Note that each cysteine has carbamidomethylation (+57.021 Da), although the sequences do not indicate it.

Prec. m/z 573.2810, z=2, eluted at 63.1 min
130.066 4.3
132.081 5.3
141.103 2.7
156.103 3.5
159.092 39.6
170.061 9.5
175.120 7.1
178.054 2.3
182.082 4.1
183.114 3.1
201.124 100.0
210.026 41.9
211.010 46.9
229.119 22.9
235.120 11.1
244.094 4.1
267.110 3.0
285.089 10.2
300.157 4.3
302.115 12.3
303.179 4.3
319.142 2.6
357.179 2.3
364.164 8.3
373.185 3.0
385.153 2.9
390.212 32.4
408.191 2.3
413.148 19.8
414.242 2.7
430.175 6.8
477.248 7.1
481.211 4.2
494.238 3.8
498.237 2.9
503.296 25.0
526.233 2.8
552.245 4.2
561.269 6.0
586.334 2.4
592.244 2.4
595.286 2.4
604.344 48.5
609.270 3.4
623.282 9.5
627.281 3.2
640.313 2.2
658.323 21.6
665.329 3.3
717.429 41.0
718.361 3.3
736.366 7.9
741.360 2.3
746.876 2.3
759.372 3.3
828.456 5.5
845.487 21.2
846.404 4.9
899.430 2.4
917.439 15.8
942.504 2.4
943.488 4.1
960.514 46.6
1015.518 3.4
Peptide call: DIASTPHELY
Posterior probability: 99%
PTMs: none | Formula: C51H76N12O18 | Monoisotopic mass: 1144.5401 Da | Precursor mass error: +6.4 ppm | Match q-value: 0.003 | Species: Homo sapiens | Observed mass: 1144.547 Da | Residues the ladder does not order: D1-I2, H7-L9
Identified fragments: 182.08 y(1); 561.27 y(4); 658.32 y(5); 759.37 y(6); 846.40 y(7); 917.44 y(8); 229.12 b(2); 300.16 b(3); 640.31 y(5)-H2O; 741.36 y(6)-H2O; 899.43 y(8)-H2O; 201.12 a(2); 357.18 int. ASTP; 364.16 int. PHE; 477.25 int. PHEL

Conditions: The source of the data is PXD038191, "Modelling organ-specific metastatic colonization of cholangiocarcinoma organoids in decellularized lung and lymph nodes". In terms of species, the sample is from Homo sapiens. Conditions of this sample: material: decellularized lung tissue. Proteins were digested with trypsin. Acquired on Orbitrap Fusion Lumos with HCD.